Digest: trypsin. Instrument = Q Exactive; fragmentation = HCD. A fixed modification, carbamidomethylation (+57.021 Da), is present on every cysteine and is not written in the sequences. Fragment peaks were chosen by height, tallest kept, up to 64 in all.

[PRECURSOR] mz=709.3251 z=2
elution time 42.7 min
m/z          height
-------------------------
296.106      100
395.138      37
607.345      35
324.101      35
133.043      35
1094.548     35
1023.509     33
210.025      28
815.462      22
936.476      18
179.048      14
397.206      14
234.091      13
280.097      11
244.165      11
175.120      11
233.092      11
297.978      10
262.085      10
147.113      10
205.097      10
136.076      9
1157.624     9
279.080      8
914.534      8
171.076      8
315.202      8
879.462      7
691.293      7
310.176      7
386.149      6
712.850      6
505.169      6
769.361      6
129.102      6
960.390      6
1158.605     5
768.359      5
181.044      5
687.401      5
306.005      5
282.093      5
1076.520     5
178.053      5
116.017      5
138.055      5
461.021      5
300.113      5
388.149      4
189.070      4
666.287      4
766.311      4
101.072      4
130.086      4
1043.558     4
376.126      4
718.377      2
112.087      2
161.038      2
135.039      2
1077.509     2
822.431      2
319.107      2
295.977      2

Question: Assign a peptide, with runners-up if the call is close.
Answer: CYASGGSQPLSYK
Est. probability: 99%

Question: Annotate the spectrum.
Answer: 101.072 immonium Q; 129.102 y1-H2O; 130.086 y1-NH3; 133.043 a1; 136.076 immonium Y; 147.113 y1; 296.106 a2; 310.176 y2; 324.101 b2; 395.138 b3; 397.206 y3; 607.345 y5; 718.377 y6-NH3; 822.431 y7; 879.462 y8; 936.476 y9; 1023.509 y10; 1094.548 y11
Probably co-isolated: CTGGEVGATSALAPK/2 at m/z 709.85, with 244.165 y2; 262.085 b2; 315.202 y3; 319.107 b3; 376.126 b4; 505.169 b5; 687.401 y7; 815.462 y9; 914.534 y10